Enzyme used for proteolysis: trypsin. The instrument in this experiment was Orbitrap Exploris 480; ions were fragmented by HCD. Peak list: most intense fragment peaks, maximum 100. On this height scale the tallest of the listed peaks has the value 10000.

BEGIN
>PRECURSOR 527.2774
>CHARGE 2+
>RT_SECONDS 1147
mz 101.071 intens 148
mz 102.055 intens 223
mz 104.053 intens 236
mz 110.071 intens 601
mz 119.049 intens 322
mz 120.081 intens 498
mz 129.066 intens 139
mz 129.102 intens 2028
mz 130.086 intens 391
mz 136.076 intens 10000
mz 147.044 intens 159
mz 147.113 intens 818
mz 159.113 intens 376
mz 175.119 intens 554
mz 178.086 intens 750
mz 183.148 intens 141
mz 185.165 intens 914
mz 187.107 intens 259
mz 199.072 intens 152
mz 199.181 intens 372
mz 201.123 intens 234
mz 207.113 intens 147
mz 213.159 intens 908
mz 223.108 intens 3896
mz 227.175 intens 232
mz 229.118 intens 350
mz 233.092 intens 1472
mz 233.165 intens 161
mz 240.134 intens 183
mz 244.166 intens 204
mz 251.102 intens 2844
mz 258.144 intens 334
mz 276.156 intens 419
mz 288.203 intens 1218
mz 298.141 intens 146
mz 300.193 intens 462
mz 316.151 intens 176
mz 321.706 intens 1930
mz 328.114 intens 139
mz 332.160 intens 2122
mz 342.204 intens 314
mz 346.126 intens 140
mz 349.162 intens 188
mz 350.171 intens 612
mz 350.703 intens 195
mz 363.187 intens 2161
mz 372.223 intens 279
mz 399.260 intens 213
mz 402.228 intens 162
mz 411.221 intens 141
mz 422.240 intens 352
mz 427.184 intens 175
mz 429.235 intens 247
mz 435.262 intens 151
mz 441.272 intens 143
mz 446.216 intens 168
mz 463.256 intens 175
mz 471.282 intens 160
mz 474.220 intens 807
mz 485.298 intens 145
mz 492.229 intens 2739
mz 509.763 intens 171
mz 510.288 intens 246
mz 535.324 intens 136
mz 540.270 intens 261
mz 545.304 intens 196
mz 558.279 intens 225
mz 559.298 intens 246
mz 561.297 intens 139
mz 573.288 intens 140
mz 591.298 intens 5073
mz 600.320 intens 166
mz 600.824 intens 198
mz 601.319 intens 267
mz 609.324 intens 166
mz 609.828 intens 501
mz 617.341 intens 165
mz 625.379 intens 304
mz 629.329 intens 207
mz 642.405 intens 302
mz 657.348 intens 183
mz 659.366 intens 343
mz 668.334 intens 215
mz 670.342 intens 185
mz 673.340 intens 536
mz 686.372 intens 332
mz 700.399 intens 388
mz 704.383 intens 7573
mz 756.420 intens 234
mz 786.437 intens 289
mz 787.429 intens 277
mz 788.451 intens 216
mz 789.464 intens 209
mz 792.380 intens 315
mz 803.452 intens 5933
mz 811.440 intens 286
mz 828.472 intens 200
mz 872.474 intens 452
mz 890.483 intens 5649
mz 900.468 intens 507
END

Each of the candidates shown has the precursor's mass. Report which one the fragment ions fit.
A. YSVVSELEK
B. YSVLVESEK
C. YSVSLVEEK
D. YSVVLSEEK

YSVLVESEK, choice B. Matched ions (b and y): 8 for A, 12 for B, 9 for C and 9 for D.

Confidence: 99%
Explained peaks: y1 at 147.113; y2 at 276.156; y3 at 363.187; y4 at 492.229; y5 at 591.298; y6 at 704.383; y7 at 803.452; y7++ at 402.228; y8 at 890.483; b2 at 251.102; b3 at 350.171; b4 at 463.256; y1-H2O at 129.102; y1-NH3 at 130.086; y2-H2O at 258.144; y4-H2O at 474.220; y5-H2O at 573.288; y6-H2O at 686.372; y8-H2O at 872.474; b2-H2O at 233.092; b3-H2O at 332.160; a2 at 223.108; a4 at 435.262; internal SV-CO at 159.113; internal VL-CO at 185.165; internal SV at 187.107; internal VE-CO at 201.123; internal VL at 213.159; internal VE at 229.118; internal VES-H2O at 298.141; internal SVL at 300.193; internal VES at 316.151; internal ESE-H2O at 328.114; internal LVE at 342.204; internal ESE at 346.126; internal SVLV at 399.260; internal LVES at 429.235; internal VLVE at 441.272; immonium E at 102.055; immonium Y at 136.076
Likely also present: NHPPLNLVEATQKKEDIR, 4+, precursor 526.29. Ions: y1 at 175.119; y2 at 288.203; b3 at 349.162; b4 at 446.216; b5 at 559.298; b6 at 673.340